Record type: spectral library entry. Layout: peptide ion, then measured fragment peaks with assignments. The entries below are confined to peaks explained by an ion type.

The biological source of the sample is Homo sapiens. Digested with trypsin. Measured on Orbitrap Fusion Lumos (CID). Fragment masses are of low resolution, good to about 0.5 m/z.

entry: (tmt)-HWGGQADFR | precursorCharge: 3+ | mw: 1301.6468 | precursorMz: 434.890
#m/e	Relative intensity	ion
159.18	45	immonium W
277.24	35	b2++
305.79	119	b3++
309.81	21	y5-H2O++
322.26	700	y2+
334.29	66	b4++
367.31	210	b1+
398.28	259	b5++
468.83	70	y8++
491.32	999	b7++
508.29	116	y4+
553.34	30	b2+
610.37	33	b3+
636.30	33	y5+
667.38	40	b4+
693.42	80	y6+
750.39	60	y7+
Probability: 99%

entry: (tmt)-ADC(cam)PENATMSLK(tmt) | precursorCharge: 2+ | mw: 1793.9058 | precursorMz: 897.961
#m/e	Relative intensity	ion
301.24	74	b1+
376.30	245	y1+
416.28	586	b2+
489.35	93	y2+
548.33	134	a3+
576.35	492	b3+ or y3+
707.48	143	y4+
802.44	189	b5+
808.51	231	y5+
861.60	35	y6-H2O+
862.61	35	y6-NH3+
879.68	146	y6+
880.54	92	y6+ 13C
889.18	284	precursor-H2O++
916.51	147	b6+
917.65	38	b6+ 13C
976.61	77	y7-NH3+
987.55	190	b7+
993.58	226	y7+
1070.55	43	b8-H2O+
1088.49	152	b8+
1122.71	78	y8+
1219.65	768	y9+
1220.64	47	y9+ 13C
1288.59	65	b10-H2O+
1306.70	126	b10+
1361.68	39	y10-H2O+
1362.74	60	y10-NH3+
1379.76	999	y10+
1380.85	46	y10+ 13C
1401.66	118	b11-H2O+
1419.73	141	b11+
1494.75	213	y11+
Probability: 99%

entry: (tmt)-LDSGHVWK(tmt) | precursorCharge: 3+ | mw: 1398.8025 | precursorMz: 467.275
#m/e	Relative intensity	ion
370.20	999	b5++
376.25	247	y1+
377.16	30	y1+ 13C
399.83	50	y4++
411.02	117	b6-H2O++
419.75	426	b6++
458.39	356	b2+
461.31	146	precursor-H2O+++
512.87	56	b7++
562.36	852	y2+
563.37	55	y2+ 13C
602.36	101	b4+
661.46	198	y3+
662.54	20	y3+ 13C
739.41	146	b5+
740.44	27	b5+ 13C
Probability: 95%

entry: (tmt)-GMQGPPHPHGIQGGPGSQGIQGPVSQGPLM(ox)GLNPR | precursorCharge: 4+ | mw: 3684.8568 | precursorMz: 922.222
#m/e	Relative intensity	ion
272.26	45	y2+
386.24	79	y3+
485.81	26	y9++
556.34	111	y5+
593.43	57	y11++
669.83	140	b11++ or b19+++
691.34	98	y13++
703.46	39	y6+
720.06	121	y14++
734.10	38	b12++
750.15	176	b21+++
769.18	242	b22+++
784.09	102	y15++
834.51	314	b24+++
906.30	265	b26+++
913.52	102	y8+
970.66	279	y9+
971.70	26	y9+ 13C
975.52	64	b18++
995.30	130	b19-H2O++ or b29+++
1044.34	359	b30+++
1060.61	219	b20++
1098.64	61	y10+
1100.94	357	b32+++
1124.71	371	b21++
1139.10	999	b33+++
1153.24	158	b22++
1167.61	37	y11-H2O+
1185.64	140	y11+
1251.25	185	b24++
1294.87	52	b25++
1358.79	81	b26++
1381.74	59	y13+
1382.78	31	y13+ 13C
1387.22	32	b27++
1438.84	96	y14+
Probability: 99%